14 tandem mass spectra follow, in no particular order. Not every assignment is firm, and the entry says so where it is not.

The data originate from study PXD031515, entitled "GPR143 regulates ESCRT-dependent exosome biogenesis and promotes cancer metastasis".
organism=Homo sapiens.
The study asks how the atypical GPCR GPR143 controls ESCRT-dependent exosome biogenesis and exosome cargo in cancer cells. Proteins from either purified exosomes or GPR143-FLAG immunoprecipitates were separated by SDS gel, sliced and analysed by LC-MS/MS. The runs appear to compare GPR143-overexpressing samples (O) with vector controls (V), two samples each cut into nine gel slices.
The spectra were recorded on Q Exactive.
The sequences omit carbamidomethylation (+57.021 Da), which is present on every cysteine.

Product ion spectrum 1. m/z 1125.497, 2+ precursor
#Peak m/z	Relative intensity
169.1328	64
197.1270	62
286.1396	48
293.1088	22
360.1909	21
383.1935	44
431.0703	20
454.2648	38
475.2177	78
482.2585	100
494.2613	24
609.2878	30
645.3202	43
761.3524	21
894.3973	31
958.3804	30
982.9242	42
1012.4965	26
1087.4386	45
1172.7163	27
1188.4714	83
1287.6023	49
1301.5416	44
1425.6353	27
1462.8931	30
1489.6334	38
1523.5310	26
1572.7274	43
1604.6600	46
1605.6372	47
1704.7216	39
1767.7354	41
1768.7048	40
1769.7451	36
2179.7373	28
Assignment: LGDPVYDSTITESM(+15.99)DDM(+15.99)LSK selected as M+1, 99%
Molecular formula: C93H149N21O39S2
Monoisotopic mass: 2247.9763 Da
Intensity explained: 63%
Organism: Homo sapiens
Assignments:
169.1328: internal PV-CO
197.1270: internal PV
286.1396: b3
360.1909: internal PVY
383.1935: b4
454.2648: a5
475.2177: internal DPVY
482.2585: b5
494.2613: y4
609.2878: y5
645.3202: b6
958.3804: y8
1188.4714: y10
1301.5416: y11
1425.6353: y13-CH4SO
1489.6334: y13
1604.6600: y14
1605.6372: y14+i
1767.7354: y15

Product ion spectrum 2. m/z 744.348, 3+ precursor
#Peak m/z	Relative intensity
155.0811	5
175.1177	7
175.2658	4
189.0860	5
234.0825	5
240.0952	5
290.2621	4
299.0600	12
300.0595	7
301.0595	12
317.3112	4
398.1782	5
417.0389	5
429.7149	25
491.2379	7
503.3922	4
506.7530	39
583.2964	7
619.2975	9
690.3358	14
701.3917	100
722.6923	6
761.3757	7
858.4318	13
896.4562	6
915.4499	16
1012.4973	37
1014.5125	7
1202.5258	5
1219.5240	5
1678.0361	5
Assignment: unassigned

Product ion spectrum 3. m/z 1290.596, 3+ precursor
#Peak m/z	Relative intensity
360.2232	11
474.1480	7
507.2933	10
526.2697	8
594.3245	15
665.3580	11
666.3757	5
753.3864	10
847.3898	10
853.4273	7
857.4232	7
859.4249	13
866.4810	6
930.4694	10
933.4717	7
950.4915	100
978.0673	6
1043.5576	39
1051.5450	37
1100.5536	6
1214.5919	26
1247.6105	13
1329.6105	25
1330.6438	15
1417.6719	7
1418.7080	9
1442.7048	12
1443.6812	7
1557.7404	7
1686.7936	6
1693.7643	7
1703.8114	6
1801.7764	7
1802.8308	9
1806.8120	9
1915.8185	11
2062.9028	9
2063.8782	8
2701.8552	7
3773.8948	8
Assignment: KLGLNM(+15.99)GEAIGM(+15.99)STEELFNDEDLDYTPTSASFVNK selected as M+1, 95%
Molecular formula: C166H258N40O62S2
Monoisotopic mass: 3867.7707 Da
Intensity explained: 82%
Organism: Homo sapiens
Assignments:
360.2232: y3
474.1480: internal NDED
507.2933: y4
526.2697: y10(2+)
594.3245: y5
665.3580: y6
847.3898: b16(2+)
853.4273: y8
859.4249: b8
930.4694: b9
933.4717: y9-NH3
950.4915: y9
1043.5576: b10
1051.5450: y10
1100.5536: b11
1214.5919: y11
1247.6105: b12
1329.6105: y12
1417.6719: b14-H2O
1442.7048: y13
1557.7404: y14
1686.7936: y15
1693.7643: b16
1801.7764: y16
1806.8120: b17
1915.8185: y17
2062.9028: y18
2063.8782: y18+i

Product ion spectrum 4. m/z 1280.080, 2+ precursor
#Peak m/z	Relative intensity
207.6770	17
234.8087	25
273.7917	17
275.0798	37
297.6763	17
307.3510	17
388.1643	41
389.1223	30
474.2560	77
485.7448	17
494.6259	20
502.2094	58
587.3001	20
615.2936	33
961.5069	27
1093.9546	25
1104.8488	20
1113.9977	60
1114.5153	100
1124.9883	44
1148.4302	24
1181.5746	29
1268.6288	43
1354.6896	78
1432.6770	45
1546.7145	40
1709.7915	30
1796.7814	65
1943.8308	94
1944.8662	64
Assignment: no confident match

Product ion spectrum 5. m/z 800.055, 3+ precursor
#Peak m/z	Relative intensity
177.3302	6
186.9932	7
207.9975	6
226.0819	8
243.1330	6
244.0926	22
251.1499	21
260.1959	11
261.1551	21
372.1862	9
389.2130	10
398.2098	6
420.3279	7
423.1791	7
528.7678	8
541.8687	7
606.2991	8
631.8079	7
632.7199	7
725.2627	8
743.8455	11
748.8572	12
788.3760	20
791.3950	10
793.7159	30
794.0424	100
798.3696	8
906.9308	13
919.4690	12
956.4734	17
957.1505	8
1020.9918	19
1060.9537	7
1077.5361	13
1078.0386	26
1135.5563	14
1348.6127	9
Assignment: not identified

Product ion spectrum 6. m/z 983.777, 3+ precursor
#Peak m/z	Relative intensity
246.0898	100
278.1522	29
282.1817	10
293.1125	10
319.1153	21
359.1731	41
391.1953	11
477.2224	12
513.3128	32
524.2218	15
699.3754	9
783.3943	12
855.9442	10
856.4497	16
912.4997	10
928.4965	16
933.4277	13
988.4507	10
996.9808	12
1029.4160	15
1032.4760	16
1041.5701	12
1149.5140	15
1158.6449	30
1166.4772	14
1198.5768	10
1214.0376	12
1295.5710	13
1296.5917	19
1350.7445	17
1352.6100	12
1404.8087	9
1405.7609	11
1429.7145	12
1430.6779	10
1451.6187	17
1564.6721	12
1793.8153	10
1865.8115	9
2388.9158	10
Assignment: MNLYESFAQATQLGDLHTCLMMDMK selected as M+1, 99%
Molecular formula: C125H198N32O40S5
Monoisotopic mass: 2947.3047 Da
Intensity explained: 50%
Organism: Homo sapiens
Assignments:
246.0898: b2
278.1522: y2
293.1125: internal YE
359.1731: b3
391.1953: internal NLY
524.2218: y4
988.4507: y17-NH3(2+)
1029.4160: y8
1032.4760: y18(2+)
1149.5140: y20(2+)
1166.4772: y9
1214.0376: y21(2+)
1295.5710: y22(2+)
1451.6187: y12
1564.6721: y13
1793.8153: y15

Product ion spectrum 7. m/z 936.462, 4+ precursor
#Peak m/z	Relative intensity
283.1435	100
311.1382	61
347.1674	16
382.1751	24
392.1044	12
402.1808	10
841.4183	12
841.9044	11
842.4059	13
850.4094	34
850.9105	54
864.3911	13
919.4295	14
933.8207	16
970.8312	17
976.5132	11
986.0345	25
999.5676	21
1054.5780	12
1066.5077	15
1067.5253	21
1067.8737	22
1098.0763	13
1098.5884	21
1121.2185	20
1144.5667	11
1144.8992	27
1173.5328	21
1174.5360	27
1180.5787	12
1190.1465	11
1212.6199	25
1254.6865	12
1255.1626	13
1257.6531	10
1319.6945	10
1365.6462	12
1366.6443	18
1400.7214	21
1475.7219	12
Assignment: unknown

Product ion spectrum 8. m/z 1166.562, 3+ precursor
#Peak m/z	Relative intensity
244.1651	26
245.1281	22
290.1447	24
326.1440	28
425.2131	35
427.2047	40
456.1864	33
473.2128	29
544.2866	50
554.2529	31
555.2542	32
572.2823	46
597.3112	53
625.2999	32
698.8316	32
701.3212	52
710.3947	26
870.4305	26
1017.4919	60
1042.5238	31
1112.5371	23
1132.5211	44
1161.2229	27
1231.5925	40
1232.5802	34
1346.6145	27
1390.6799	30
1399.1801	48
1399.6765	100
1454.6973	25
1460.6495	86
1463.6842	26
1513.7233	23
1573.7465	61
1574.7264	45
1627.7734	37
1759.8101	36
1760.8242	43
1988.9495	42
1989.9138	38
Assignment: FPNNVEPVTNHFITQWLNDVDCFLGLHDR, 99%
Molecular formula: C158H229N43O46S
Monoisotopic mass: 3496.6623 Da
Intensity explained: 86%
Organism: Homo sapiens
Assignments:
245.1281: b2
290.1447: y2
326.1440: internal PNN
425.2131: internal PNNV
427.2047: y3
456.1864: b4-NH3
473.2128: b4
544.2866: a5
554.2529: internal PNNVE
555.2542: b5-NH3
572.2823: b5
597.3112: y5
625.2999: b11(2+)
698.8316: b12(2+)
701.3212: b6
710.3947: y6
1017.4919: y8
1112.5371: b10
1132.5211: y9
1231.5925: y10
1232.5802: b11-NH3
1346.6145: y11
1390.6799: y23-NH3(2+)
1399.1801: y23(2+)
1399.6765: y23(2+)+i
1454.6973: y24-H2O(2+)
1460.6495: y12
1463.6842: y24(2+)
1573.7465: y13
1574.7264: y13+i
1759.8101: y14
1760.8242: y14+i
1988.9495: y16

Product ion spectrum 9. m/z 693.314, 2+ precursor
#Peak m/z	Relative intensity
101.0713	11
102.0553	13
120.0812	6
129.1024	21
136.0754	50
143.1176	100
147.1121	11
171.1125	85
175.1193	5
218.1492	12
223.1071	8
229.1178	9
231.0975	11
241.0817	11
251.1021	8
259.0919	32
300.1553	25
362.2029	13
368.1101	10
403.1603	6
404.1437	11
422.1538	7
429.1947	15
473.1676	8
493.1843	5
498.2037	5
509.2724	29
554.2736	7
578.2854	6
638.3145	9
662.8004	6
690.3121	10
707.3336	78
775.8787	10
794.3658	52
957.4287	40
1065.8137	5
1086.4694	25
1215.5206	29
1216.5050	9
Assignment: (+42.01)-KEEYSM(+15.99)PKCR, 98%
Molecular formula: C57H92N16O20S2
Monoisotopic mass: 1384.6115 Da
Intensity explained: 77%
Assignments:
102.0553: imm E
136.0754: imm Y
143.1176: a1
171.1125: b1
175.1193: y1
223.1071: internal YS-CO
231.0975: internal EE-CO
241.0817: internal EE-H2O
251.1021: internal YS
259.0919: internal EE
300.1553: b2
404.1437: internal EEY-H2O
422.1538: internal EEY
429.1947: b3
690.3121: y5-NH3
707.3336: y5
794.3658: y6
957.4287: y7
1086.4694: y8
1215.5206: y9
1216.5050: y9+i

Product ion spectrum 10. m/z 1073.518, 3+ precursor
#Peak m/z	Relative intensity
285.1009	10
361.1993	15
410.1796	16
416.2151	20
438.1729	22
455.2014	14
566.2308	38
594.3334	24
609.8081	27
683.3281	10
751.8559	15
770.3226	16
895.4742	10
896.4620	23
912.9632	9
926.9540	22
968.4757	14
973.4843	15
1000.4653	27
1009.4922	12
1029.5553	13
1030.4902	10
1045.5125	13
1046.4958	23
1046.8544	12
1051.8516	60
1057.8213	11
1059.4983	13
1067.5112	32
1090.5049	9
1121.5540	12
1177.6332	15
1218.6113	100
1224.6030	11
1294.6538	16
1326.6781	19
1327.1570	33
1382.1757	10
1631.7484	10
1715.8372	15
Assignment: none found

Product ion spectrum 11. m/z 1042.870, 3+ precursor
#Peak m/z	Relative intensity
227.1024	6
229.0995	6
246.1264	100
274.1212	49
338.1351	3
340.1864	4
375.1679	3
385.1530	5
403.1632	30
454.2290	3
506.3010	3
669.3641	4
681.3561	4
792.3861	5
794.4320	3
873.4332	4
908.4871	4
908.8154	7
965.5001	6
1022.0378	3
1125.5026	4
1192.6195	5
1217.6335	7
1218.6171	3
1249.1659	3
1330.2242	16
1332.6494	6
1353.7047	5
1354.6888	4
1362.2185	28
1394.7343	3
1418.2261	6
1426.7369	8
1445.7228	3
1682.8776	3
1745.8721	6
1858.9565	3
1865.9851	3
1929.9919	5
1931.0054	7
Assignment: CIEPELNNLIALGDKIDSFNSLYM(+15.99)LVK selected as M+1, 99%
Molecular formula: C139H225N33O44S2
Monoisotopic mass: 3124.5825 Da
Intensity explained: 93%
Organism: Homo sapiens
Assignments:
227.1024: internal EP
246.1264: a2
274.1212: b2
340.1864: internal IEP
375.1679: a3
385.1530: b3-H2O
403.1632: b3
454.2290: internal PELN
506.3010: y4
669.3641: y5
681.3561: internal PELNNL
873.4332: y15(2+)
908.4871: y24(3+)
908.8154: y24(3+)+i
965.5001: y17(2+)
1022.0378: y18(2+)
1192.6195: y21(2+)
1217.6335: y10
1218.6171: y10+i
1249.1659: y22(2+)
1330.2242: y24-CH4SO(2+)
1332.6494: y11
1353.7047: y24-NH3(2+)
1362.2185: y24(2+)
1394.7343: y25-CH4SO(2+)
1418.2261: y25-NH3(2+)
1426.7369: y25(2+)
1445.7228: y12
1745.8721: y15
1858.9565: y16
1865.9851: y17-CH4SO
1929.9919: y17
1931.0054: y17+i

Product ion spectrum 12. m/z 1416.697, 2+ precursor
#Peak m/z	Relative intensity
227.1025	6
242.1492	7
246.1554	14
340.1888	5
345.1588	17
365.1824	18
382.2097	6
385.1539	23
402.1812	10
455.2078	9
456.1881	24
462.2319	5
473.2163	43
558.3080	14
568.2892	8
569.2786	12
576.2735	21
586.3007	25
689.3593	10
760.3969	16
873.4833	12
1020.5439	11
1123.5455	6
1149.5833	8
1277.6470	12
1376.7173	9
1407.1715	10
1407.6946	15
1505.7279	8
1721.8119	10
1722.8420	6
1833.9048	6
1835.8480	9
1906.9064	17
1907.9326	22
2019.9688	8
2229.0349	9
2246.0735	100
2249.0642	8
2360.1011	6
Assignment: QLCAIPEIANSEEVQEFLALNTDAR selected as M+1, 99%
Molecular formula: C121H195N33O43S
Monoisotopic mass: 2830.3807 Da
Intensity explained: 92%
Organism: Homo sapiens
Assignments:
227.1025: internal PE
242.1492: b2
246.1554: y2
340.1888: internal IPE
345.1588: internal LCA
385.1539: b3-NH3
402.1812: b3
455.2078: b4-H2O
456.1881: b4-NH3
462.2319: y4
473.2163: b4
558.3080: a5
568.2892: b5-H2O
569.2786: b5-NH3
576.2735: y5
586.3007: b5
689.3593: y6
760.3969: y7
873.4833: y8
1020.5439: y9
1123.5455: y20(2+)
1149.5833: y10
1277.6470: y11
1376.7173: y12
1407.1715: parent-H2O(2+)
1407.6946: parent-NH3(2+)
1505.7279: y13
1721.8119: y15
1722.8420: y15+i
1835.8480: y16
1906.9064: y17
1907.9326: y17+i
2019.9688: y18
2229.0349: y20-NH3
2246.0735: y20

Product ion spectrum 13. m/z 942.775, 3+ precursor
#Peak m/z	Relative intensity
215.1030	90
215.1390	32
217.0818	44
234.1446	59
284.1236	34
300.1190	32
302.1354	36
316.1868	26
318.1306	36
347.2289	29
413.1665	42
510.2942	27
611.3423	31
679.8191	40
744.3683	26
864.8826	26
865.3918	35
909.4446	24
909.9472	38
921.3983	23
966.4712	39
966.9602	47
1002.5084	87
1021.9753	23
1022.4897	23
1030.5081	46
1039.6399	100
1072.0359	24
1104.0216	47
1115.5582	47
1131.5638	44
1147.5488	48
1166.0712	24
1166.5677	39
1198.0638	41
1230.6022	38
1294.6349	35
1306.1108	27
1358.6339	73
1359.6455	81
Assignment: DVSETSFQNAM(+15.99)LKPM(+15.99)CETLTYISK selected as M+1, 99%
Molecular formula: C120H193N29O43S3
Monoisotopic mass: 2824.2969 Da
Intensity explained: 77%
Organism: Homo sapiens
Assignments:
215.1030: b2
215.1390: internal TL
217.0818: internal SE
234.1446: y2
284.1236: b3-H2O
300.1190: internal SET-H2O
302.1354: b3
316.1868: internal TLT
318.1306: internal SET
347.2289: y3
413.1665: b4-H2O
510.2942: y4
611.3423: y5
679.8191: y11(2+)
909.4446: y15(2+)
909.9472: y15(2+)+i
966.4712: y16(2+)
966.9602: y16(2+)+i
1021.9753: y17-NH3(2+)
1022.4897: y17-NH3(2+)+i
1030.5081: y17(2+)
1072.0359: y18-CH4SO(2+)
1104.0216: y18(2+)
1115.5582: y19-CH4SO(2+)
1147.5488: y19(2+)
1166.0712: y20-CH4SO(2+)
1166.5677: y20-CH4SO(2+)+i
1198.0638: y20(2+)
1294.6349: y11-CH4SO
1306.1108: y22(2+)
1358.6339: y11
1359.6455: y11+i

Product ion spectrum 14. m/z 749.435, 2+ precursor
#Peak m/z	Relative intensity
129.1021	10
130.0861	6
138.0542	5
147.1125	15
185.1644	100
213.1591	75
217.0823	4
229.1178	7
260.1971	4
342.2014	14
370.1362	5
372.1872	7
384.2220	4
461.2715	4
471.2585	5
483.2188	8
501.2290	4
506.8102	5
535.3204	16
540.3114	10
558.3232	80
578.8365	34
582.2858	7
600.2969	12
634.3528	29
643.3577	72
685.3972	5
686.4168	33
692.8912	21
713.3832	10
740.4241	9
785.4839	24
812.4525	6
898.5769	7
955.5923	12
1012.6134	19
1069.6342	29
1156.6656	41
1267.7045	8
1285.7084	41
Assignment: no reliable match